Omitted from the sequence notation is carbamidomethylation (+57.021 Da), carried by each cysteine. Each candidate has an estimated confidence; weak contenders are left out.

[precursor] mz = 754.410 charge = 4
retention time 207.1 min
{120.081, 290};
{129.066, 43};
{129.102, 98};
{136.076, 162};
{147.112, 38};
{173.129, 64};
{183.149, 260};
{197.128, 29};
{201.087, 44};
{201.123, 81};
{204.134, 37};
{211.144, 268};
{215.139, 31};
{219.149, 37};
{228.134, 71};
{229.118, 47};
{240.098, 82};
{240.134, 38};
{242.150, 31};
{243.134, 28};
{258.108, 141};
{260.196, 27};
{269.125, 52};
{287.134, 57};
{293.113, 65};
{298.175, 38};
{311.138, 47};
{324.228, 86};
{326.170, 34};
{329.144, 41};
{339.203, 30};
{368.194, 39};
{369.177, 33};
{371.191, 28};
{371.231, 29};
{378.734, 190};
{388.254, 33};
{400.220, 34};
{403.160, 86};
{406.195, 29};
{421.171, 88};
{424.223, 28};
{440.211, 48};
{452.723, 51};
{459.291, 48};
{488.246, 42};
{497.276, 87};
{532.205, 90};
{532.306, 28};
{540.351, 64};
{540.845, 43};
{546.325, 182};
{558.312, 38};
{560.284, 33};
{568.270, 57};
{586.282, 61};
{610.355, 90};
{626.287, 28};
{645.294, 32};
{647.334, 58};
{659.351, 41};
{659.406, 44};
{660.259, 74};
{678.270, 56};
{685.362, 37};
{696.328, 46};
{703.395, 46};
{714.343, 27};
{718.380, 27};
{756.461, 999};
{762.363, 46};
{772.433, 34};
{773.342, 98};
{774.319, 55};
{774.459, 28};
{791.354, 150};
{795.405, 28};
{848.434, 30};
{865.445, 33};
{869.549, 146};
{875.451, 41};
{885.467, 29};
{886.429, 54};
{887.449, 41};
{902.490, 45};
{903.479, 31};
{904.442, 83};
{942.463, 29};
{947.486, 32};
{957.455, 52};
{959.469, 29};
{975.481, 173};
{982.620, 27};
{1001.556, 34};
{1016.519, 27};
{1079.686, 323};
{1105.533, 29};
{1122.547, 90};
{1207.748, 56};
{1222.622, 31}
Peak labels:
- 147.112: y1 +K
- 260.196: y2 +L
- 388.254: y3 +Q
- 459.291: y4 +A
- 546.325: y5 +S
- 659.406: y6 +I
- 756.461: y7 +P
- 378.734: y7++
- 869.549: y8 +I
- 982.620: y9 +I
- 1079.686: y10 +P
- 540.351: y10++
- 1207.748: y12 +GA
- 258.108: b2 +EQ
- 421.171: b3 +Y
- 678.270: b5 +EQ
- 791.354: b6 +I
- 904.442: b7 +L
- 975.481: b8 +A
- 1122.547: b9 +F
- 129.102: y1-H2O
- 371.231: y3-NH3
- 240.098: b2-H2O
- 403.160: b3-H2O
- 532.205: b4-H2O
- 660.259: b5-H2O
- 773.342: b6-H2O
- 774.319: b6-NH3
- 886.429: b7-H2O
- 957.455: b8-H2O
- 1105.533: b9-NH3
- 947.486: a8
- 129.066: GA internal
- 173.129: TV-CO internal
- 183.149: PI-CO internal
- 201.087: AE internal
- 201.123: TV internal
- 211.144: PI internal
- 228.134: VQ internal
- 242.150: QI internal
- 269.125: QGT-H2O internal
- 287.134: QGT internal
- 293.113: YE internal
- 298.175: PIS internal
- 324.228: PII internal
- 329.144: AEGA internal
- 339.203: GAPI internal
- 371.191: EQI internal
- 400.220: ISAQ internal
- 610.355: PISAQL internal
- 120.081: immonium F
- 136.076: immonium Y
Interpretation: EQYEQILAFVQGTVAEGAPIIPISAQLK selected as M+1
P(correct): 90%
Mods: none
Calculated mass: 3012.6172 Da
Cleavages seen: 18 of 27

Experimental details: The sample material stems from Homo sapiens. Sample conditions: run type: fraction series; strain: HEK293; material: cells; dose: 250 µg peptide; fraction: 01. Protease used: trypsin. Ions fragmented via HCD.